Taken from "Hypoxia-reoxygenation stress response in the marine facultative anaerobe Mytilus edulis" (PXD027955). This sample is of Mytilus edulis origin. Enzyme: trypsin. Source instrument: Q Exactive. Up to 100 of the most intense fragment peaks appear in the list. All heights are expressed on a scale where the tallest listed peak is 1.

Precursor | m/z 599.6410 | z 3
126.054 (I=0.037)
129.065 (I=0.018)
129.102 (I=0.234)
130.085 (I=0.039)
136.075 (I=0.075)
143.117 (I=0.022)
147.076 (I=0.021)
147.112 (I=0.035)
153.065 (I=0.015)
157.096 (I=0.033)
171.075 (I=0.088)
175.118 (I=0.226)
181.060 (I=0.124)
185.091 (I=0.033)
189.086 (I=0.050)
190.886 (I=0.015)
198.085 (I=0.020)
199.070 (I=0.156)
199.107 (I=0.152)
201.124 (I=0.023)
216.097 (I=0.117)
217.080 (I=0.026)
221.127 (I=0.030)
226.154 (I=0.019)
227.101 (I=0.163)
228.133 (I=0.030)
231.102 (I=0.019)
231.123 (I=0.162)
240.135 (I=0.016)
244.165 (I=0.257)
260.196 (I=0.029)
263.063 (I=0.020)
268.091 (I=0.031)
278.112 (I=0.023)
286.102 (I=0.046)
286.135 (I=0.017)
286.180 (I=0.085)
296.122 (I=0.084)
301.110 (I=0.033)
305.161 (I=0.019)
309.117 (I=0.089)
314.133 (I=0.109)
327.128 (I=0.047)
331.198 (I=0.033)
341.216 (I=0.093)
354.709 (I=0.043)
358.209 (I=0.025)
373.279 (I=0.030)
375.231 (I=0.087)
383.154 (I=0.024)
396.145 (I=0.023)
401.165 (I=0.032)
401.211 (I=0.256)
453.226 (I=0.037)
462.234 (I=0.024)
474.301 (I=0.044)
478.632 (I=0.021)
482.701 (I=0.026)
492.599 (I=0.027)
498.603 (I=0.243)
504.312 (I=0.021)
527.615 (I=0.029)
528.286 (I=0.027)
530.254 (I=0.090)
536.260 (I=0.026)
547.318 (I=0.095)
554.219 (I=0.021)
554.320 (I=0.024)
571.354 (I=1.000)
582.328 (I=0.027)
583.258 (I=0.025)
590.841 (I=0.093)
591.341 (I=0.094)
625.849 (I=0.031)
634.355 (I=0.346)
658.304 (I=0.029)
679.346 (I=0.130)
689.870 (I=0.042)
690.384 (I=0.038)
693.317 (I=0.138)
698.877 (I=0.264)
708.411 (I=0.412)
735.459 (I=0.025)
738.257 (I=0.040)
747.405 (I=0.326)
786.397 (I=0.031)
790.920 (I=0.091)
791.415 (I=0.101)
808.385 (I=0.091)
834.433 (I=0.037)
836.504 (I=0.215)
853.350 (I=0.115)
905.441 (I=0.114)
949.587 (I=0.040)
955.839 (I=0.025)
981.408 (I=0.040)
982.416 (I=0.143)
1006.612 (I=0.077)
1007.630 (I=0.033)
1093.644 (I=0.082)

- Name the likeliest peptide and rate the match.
  ESSPESSSGIKHPVTVR (prob. 0.99)

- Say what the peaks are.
  y1 at 175.12; y3 at 375.23; y4 at 474.30; y5 at 571.35; y5 2+ at 286.18; y6 at 708.41; y6 2+ at 354.71; y7 at 836.50; y8 at 949.59; y9 at 1006.61; y10 at 1093.64; y10 2+ at 547.32; y11 2+ at 590.84; y12 2+ at 634.36; y13 2+ at 698.88; y14 2+ at 747.41; y14 3+ at 498.60; y15 2+ at 790.92; y15 3+ at 527.62; y16 2+ at 834.43; b2 at 217.08; b4 at 401.17; y3-NH3 at 358.21; y11-NH3 2+ at 582.33; y13-H2O 2+ at 689.87; b2-H2O at 199.07; b3-H2O at 286.10; b4-H2O at 383.15; a2 at 189.09; SP-CO internal at 157.10; SP internal at 185.09; PE-CO internal at 199.11; VT internal at 201.12; PE internal at 227.10; SPE-H2O internal at 296.12; SPE internal at 314.13; y11 2+ isotope at 591.34; y15 2+ isotope at 791.42
Further peaks fit a co-eluting peptide: ESQC[Carbamidomethyl]YEPER (2+, m/z 599.24): y3 at 401.21; y4 at 530.25; y5 at 693.32; y6 at 853.35; y7 at 981.41